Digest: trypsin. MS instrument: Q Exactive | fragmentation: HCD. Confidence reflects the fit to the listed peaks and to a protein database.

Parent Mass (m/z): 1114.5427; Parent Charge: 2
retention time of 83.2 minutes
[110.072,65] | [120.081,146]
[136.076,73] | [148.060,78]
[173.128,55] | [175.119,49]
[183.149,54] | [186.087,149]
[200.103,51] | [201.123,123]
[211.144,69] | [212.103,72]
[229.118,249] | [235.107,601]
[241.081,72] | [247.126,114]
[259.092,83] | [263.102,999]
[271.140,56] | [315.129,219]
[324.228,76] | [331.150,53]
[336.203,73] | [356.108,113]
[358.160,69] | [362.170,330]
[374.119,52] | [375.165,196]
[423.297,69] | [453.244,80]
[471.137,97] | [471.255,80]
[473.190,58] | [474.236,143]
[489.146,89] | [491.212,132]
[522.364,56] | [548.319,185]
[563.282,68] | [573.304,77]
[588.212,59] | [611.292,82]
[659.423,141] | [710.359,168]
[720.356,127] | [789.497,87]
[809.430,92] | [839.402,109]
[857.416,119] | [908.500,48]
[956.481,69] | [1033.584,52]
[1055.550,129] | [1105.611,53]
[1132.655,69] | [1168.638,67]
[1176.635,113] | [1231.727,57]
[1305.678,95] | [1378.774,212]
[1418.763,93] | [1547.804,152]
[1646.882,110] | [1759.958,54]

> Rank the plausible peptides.
DFVEEDDPLLVVHPNYVVE - 0.99

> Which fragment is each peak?
110.07: H immonium, 120.08: F immonium, 136.08: Y immonium, 148.06: y1, 183.15: PL-CO internal, 211.14: PL internal, 212.10: PN internal, 229.12: y2-H2O, 235.11: a2, 241.08: EE-H2O internal, 247.13: y2, 259.09: EE internal, 263.10: b2, 324.23: PLL internal, 336.20: VVH internal, 356.11: EED-H2O internal, 358.16: VEE internal, 362.17: b3, 374.12: EED internal, 375.17: PNY internal, 423.30: PLLV internal, 473.19: VEED internal, 474.24: PNYV internal, 489.15: EEDD internal, 491.21: b4, 522.36: PLLVV internal, 573.30: PNYVV internal, 659.42: PLLVVH internal, 720.36: y6, 839.40: y7-H2O, 857.42: y7, 956.48: y8, 1055.55: y9, 1168.64: y10, 1378.77: y12

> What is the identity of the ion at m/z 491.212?
The signal at m/z 491.212 corresponds to b4, namely the first 4 residues (DFVE), charge 1+.

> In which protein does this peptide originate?
DNA replication licensing factor Mcm6 (Mcm6, Q9V461), residues 799 to 817.

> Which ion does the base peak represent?
The peak at m/z 263.102 is assigned to b2, which represents the first 2 residues (DF), charge 1+.